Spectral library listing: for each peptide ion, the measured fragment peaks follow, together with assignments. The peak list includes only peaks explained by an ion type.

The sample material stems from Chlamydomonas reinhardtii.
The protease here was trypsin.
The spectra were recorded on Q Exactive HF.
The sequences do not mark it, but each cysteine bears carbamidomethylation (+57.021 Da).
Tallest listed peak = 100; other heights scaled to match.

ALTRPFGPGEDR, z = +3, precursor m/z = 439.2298
120.081 4 imm. F
157.133 11 a2
158.092 2 y1-NH3
175.119 17 y1
258.156 4 int. TR
290.145 8 y2
371.242 1 int. LTR
419.188 2 y3
424.266 2 b4-H2O
433.226 2 p-H2O(3+)
476.209 21 y4
573.261 19 y5
630.284 21 y6
743.414 14 b7
777.347 9 y7
874.404 65 y8
1030.507 6 y9
1131.552 100 y10
1244.634 22 y11
Estimated probability: 0.99

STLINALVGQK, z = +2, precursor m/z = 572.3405
129.102 8 y1-H2O
130.086 3 y1-NH3
147.112 6 y1
161.092 2 a2
189.087 3 b2
284.161 17 b3-H2O
299.171 9 int. INA
332.193 13 y3
431.258 15 y4
544.349 12 y5
615.376 14 y6
729.426 100 y7
842.507 78 y8
869.509 32 b9
Estimated probability: 0.99

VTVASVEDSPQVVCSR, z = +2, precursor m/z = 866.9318
173.128 2 a2
175.119 2 y1
201.124 3 b2
282.182 6 b3-H2O
422.183 8 y3
440.255 7 b5-H2O
521.250 8 y4
845.425 29 y7
932.463 43 y8
1047.479 28 y9
1176.536 100 y10
Estimated probability: 0.99

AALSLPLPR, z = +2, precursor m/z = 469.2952
115.087 2 a2
143.081 3 b2
173.128 1 int. LS-CO
175.119 2 y1
201.123 2 int. LS
211.144 3 int. LP
241.658 2 y4(2+)
255.145 11 y2-NH3
256.169 1 b3
272.171 7 y2
325.186 10 b4-H2O
343.197 3 b4
385.253 3 y3
465.285 3 y4-NH3
482.308 100 y4
595.394 22 y5
682.424 94 y6
795.507 34 y7
Estimated probability: 0.99